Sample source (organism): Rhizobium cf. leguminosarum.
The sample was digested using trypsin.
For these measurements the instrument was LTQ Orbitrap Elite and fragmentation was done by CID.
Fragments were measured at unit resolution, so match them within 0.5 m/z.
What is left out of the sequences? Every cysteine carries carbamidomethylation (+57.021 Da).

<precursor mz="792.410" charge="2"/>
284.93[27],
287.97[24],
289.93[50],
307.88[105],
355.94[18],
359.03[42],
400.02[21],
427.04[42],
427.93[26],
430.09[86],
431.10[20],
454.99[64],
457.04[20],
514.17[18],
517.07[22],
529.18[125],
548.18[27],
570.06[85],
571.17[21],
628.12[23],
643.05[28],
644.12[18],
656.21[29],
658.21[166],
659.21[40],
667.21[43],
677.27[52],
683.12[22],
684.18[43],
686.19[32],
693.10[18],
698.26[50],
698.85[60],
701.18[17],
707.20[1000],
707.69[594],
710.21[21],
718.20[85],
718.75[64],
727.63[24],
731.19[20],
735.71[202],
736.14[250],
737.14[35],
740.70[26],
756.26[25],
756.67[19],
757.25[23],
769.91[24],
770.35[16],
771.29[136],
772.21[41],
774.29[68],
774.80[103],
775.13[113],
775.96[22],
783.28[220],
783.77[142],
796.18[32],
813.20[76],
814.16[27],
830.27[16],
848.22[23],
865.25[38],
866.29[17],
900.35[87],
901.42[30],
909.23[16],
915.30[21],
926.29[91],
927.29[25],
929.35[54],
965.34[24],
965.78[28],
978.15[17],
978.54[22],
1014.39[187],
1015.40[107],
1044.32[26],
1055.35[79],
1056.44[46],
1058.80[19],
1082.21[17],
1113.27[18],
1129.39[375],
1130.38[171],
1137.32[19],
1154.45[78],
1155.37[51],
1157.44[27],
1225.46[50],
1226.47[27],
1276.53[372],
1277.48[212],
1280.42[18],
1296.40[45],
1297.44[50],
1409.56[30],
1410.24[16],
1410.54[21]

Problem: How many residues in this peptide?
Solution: Residue count: 14.

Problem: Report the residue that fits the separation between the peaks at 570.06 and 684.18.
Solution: gap=114.12; residue=asparagine (N); residue mass=114.04

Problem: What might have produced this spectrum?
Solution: IGHFDNEIEVAALR [0.99]

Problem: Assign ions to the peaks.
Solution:
y2: 287.97
y3: 359.03
y4: 430.09
y5: 529.18
y6: 658.21
y7: 771.29
y8: 900.35
y9: 1014.39
y10: 1129.39
y11: 1276.53
y12^2: 707.20
y13^2: 736.14
b3: 307.88
b4: 454.99
b5: 570.06
b6: 684.18
b7: 813.20
b8: 926.29
b9: 1055.35
b10: 1154.45
b11: 1225.46
b12: 1296.40
b13: 1409.56
b3-H2O: 289.93
b6-NH3: 667.21
b7-NH3: 796.18
b8-NH3: 909.23
b10-NH3: 1137.32
a4: 427.04
a6: 656.21
prec-H2O^2: 783.28
y4 13C: 431.10
b5 13C: 571.17
y6 13C: 659.21
y7 13C: 772.21
b7 13C: 814.16
y8 13C: 901.42
b8 13C: 927.29
y9 13C: 1015.40
b9 13C: 1056.44
y10 13C: 1130.38
b10 13C: 1155.37
b11 13C: 1226.47
y11 13C: 1277.48